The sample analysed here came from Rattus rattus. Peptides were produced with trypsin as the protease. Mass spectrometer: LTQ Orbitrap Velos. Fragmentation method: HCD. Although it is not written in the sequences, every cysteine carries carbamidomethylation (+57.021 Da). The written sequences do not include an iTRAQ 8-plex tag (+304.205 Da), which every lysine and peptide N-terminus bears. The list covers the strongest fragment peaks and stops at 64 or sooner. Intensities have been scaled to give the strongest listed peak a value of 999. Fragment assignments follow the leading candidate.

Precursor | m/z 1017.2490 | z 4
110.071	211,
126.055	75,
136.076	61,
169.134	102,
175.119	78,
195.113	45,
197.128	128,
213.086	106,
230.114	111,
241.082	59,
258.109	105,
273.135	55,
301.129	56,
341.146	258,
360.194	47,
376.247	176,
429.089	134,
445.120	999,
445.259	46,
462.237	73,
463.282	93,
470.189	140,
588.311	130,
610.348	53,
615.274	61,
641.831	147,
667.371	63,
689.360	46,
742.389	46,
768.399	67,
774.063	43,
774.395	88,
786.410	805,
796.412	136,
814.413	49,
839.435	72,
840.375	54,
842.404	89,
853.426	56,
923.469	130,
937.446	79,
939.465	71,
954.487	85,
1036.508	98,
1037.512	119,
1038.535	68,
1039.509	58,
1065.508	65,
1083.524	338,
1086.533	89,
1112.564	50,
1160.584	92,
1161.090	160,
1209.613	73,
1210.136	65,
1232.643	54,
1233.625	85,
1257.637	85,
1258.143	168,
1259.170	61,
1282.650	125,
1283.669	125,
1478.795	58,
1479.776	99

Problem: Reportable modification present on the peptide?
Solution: No modifications to list.

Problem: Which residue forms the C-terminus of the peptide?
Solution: R = arginine.

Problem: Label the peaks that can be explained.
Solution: {"y7": 786.410, "b8": 1083.524, "PDQ internal": 341.146, "imm(H)": 110.071, "b1": 376.247, "y22++ isotope": 1258.143, "y20++ isotope": 1161.090, "y11++": 641.831, "EPDQ internal": 470.189, "b5": 796.412, "y5": 588.311, "y8": 923.469, "VP internal": 197.128, "y11 isotope": 1283.669, "y11": 1282.650, "QT internal": 230.114, "PD internal": 213.086, "QE internal": 258.109, "VP-CO internal": 169.134, "y13 isotope": 1479.776, "b2": 463.282, "y20++": 1160.584, "y9": 1086.533, "y20+++ isotope": 774.395, "b7": 954.487, "y22++": 1257.637, "y1": 175.119, "y8++": 462.237, "y7-H2O": 768.399, "b8-H2O": 1065.508, "b4": 667.371, "imm(Y)": 136.076, "PPYQE internal": 615.274, "y13": 1478.795, "b6": 853.426, "YH internal": 301.129, "YH-CO internal": 273.135, "b3": 610.348, "PVY internal": 360.194, "y6": 689.360, "PP internal": 195.113, "y20+++": 774.063}

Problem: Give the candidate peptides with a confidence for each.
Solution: ASFGEGTEPDQEPPPPYQEQVPVPVYHPTPSQTR (confidence 0.99)

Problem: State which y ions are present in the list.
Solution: y1, y5, y6, y7, y8, y9, y11, y13, y20 and y22.